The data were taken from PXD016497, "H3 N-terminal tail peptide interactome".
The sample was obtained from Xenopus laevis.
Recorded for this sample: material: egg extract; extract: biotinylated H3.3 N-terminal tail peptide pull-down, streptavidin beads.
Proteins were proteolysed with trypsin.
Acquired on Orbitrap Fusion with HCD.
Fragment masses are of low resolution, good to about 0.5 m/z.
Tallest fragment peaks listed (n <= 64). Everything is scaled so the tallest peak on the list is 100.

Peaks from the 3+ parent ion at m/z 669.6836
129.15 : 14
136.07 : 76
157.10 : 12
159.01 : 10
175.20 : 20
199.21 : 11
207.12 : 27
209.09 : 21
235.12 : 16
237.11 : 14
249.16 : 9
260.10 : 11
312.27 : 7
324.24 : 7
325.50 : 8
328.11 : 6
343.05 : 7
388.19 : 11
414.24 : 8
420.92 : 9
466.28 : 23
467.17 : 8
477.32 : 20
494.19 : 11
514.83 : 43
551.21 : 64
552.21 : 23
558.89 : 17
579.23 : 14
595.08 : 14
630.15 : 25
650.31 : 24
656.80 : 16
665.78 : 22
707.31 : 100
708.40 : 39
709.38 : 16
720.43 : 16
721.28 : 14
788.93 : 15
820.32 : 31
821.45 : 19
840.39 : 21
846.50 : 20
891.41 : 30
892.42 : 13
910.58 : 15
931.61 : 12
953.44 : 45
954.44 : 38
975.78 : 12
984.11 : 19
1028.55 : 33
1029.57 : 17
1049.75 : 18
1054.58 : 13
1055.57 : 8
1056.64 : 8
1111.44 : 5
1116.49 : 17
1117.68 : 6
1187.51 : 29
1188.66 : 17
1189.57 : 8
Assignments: imm(Y) 136.07, y1-H2O 157.10, y1 175.20, y6++ 325.50, b3 388.19, b7++ 420.92, b8++ 477.32, y4 494.19, y5 551.21, y5 13C 552.21, b9++ 558.89, b5 630.15, y6 650.31, y7 707.31, y7 13C 708.40, y8 820.32, y8 13C 821.45, b7 840.39, y9 891.41, y9 13C 892.42, b8 953.44, y10 1054.58, y10 13C 1055.57, b9 1116.49, b9 13C 1117.68, b10 1187.51, b10 13C 1188.66
Peptide: YSHLEPILYALGVGMSTR - 0.99
Formula: C91H143N23O26S
Calculated monoisotopic mass: 2006.0295 Da
Precursor error: -0.3 ppm
Share of listed intensity explained: 55%
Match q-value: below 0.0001
Stretches of unproven order: Y1-H3, L4-E5, P6-I7, M15-T17